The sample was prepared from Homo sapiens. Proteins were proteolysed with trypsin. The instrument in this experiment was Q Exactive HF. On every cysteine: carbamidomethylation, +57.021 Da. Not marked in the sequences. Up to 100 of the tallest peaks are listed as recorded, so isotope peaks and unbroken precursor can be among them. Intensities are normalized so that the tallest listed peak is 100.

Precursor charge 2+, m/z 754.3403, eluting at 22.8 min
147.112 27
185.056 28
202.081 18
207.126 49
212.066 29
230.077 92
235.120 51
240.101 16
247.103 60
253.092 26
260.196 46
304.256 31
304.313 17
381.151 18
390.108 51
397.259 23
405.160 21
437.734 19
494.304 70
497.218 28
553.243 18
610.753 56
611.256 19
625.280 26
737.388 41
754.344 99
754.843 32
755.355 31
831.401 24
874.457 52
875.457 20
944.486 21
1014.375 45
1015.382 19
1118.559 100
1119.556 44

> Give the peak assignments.
  147.112 y1 +K
  260.196 y2 +L
  397.259 y3 +H
  494.304 y4 +P
  737.388 y6 +DQ
  874.457 y7 +H
  437.734 y7^2
  1118.559 y9 +PF
  230.077 b2 +DN
  390.108 b3 +C
  1014.375 b8
  212.066 b2-H2O
  202.081 a2
  754.344 precursor^2
  207.126 int PH-CO
  235.120 int PH
  253.092 int HD
  381.151 int HDQ
  405.160 int CPF
  754.843 precursor^2 iso1
  875.457 y7 iso1
  1015.382 b8 iso1
  1119.556 y9 iso1

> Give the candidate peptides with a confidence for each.
DNCPFHDQPHLK (confidence 0.99)